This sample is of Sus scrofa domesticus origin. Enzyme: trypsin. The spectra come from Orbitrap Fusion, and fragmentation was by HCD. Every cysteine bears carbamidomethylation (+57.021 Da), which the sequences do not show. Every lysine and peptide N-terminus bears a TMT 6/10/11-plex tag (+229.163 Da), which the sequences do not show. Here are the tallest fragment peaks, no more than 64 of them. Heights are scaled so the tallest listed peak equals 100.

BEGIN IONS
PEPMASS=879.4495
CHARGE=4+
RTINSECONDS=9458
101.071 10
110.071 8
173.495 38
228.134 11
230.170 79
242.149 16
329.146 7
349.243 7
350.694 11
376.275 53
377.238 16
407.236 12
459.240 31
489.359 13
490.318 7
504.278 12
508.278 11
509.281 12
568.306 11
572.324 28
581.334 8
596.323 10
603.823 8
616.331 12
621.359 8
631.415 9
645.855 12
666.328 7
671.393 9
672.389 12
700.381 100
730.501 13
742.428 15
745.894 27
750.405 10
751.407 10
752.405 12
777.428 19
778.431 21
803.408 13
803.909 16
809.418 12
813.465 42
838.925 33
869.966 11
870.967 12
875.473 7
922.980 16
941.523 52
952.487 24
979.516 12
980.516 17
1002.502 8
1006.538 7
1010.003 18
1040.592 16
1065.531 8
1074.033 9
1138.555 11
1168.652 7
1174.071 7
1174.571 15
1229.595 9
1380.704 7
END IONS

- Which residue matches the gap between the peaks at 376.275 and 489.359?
  Delta = 113.084; match: leucine or isoleucine (L/I) (residue mass 113.084).

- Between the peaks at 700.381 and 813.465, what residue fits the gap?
  With a residue mass of 113.084, leucine or isoleucine (L/I) matches the gap of 113.084.

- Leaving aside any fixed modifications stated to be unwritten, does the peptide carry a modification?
  No modification to report.

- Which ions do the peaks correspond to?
  imm Q 101.071
int QV 228.134
whole tag 230.170
int LQ 242.149
int QAE 329.146
y1+ 376.275
b2+ 459.240
y2+ 489.359
b3+ 572.324
y7++ 581.334
y8++ 645.855
a4+ 672.389
b4+ 700.381
y4+ 730.501
y10++ 745.894
y11++ 803.408
y11++ M+1 803.909
b5+ 813.465
y12++ 838.925
b6+ 941.523
y14++ 952.487
y15++ 1010.003
b7+ 1040.592
y16++ 1074.033
y17++ 1138.555
b8+ 1168.652
y18++ 1174.071
y18++ M+1 1174.571
y19-NH3++ 1229.595

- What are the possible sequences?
    NDLQLQVQAEQDNLADAEERCDQLIK (0.99)

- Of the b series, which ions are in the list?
  b2, b3, b4, b5, b6, b7 and b8.

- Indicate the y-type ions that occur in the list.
  y1, y2, y4, y7, y8, y10, y11, y12, y14, y15, y16, y17 and y18.